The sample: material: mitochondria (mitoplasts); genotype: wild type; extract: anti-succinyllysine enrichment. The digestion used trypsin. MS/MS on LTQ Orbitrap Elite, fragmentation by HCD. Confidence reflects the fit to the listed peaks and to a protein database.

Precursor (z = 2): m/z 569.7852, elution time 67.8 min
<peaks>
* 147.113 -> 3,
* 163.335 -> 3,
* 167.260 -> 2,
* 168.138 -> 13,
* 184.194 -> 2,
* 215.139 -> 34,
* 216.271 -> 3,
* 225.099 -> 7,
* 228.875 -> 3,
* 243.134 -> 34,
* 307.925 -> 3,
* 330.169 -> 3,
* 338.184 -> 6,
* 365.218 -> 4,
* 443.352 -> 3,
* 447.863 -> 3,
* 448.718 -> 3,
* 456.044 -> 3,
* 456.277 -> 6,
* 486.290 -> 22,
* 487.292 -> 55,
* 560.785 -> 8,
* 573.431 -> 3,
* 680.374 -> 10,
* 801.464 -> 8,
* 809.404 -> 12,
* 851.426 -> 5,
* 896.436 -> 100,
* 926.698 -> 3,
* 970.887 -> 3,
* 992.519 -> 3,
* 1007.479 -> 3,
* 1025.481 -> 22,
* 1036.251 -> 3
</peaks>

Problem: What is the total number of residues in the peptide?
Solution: Peptide length = 9 residues.

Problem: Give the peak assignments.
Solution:
ion	m/z
y1	147.11
y3	365.22
y6	809.40
y7	896.44
y7++	448.72
y8	1025.48
b2	243.13
b3	330.17
y8-H2O	1007.48
a2	215.14
prec-H2O++	560.79

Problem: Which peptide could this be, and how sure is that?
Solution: LESESK(succ)FAK, probability 0.90